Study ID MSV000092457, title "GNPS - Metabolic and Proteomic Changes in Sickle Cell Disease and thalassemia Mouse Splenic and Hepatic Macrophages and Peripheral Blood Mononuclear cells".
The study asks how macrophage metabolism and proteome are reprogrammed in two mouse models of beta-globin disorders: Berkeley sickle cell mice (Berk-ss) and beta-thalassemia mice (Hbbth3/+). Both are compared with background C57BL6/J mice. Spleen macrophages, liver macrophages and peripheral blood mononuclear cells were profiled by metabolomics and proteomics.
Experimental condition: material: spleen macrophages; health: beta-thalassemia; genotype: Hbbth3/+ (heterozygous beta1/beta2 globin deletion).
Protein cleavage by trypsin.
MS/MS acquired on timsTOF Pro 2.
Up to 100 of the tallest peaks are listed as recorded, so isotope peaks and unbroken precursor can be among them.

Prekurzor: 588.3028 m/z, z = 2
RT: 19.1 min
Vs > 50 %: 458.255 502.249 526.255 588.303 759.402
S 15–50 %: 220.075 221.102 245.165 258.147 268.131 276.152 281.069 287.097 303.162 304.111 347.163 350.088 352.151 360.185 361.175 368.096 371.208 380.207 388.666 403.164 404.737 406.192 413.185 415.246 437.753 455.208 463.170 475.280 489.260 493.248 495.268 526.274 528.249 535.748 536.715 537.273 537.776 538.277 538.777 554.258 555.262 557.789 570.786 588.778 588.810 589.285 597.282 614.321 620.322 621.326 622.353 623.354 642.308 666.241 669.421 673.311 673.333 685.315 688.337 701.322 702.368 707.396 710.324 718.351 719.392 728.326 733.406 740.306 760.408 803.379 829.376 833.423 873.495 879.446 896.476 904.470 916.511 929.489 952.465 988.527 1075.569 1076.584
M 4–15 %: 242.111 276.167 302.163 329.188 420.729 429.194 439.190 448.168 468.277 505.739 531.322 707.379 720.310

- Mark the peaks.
  y4 475.280, y5 +F 622.353, y6 +H 759.402, y6++ 380.207, y9++ +SDL 537.776, b3 +TSD 304.111, b5 +LH 554.258, b6 +F 701.322, b7 +Q 829.376, y4-NH3 458.255, y5-NH3++ 303.162, y6-H2O++ 371.208, b7-H2O++ 406.192, a5 526.255, prec++ 588.303, LHFQ internal 526.274, y9++ isotope 538.277, y9++ 2nd isotope 538.777, prec++ isotope 588.810, y5 isotope 623.354, y6 isotope 760.408

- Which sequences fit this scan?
  TSDLHFQISK
P(correct): 99%